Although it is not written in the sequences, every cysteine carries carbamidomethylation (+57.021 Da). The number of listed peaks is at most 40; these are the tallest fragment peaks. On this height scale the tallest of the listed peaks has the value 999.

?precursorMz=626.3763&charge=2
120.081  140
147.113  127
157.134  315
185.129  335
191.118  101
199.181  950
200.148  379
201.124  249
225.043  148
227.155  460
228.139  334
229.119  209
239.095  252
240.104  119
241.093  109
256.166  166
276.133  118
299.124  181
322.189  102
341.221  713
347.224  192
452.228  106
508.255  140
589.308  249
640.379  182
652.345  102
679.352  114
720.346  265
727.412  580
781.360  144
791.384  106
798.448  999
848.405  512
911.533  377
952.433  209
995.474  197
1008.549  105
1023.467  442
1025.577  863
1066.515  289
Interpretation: LINLASGHVSIK
Estimated confidence: almost certain, 99%
PTMs: none
Formula: C56H98N16O16
Calculated monoisotopic mass: 1250.7347 Da
Bond coverage: 6 of 11
Protein match: 3-oxoacyl-[acyl-carrier-protein] synthase 2 (fabF, Q57EQ6)
Residues: 145-156
Neutral mass: 1250.738 Da
Order not shown by the fragments: G7-I11
Assigned peaks: 147.113 -> y1 +K | 640.379 -> y6 | 727.412 -> y7 +S | 798.448 -> y8 +A | 911.533 -> y9 +L | 1025.577 -> y10 +N | 341.221 -> b3 +LIN | 1008.549 -> y10-17 | 199.181 -> a2 | 201.124 -> int SI
Looks chimeric with: AIAFGAMGTAGQR, 2+, precursor 625.82. Ions: 185.129 -> b2 | 256.166 -> b3 | 589.308 -> y6 | 720.346 -> y7 | 791.384 -> y8 | 848.405 -> y9 | 995.474 -> y10 | 1066.515 -> y11

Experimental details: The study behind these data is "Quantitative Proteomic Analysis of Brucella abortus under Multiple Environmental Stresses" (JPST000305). In terms of species, the sample is from Brucella abortus. Cleaved with trypsin. MS instrument: Q Exactive.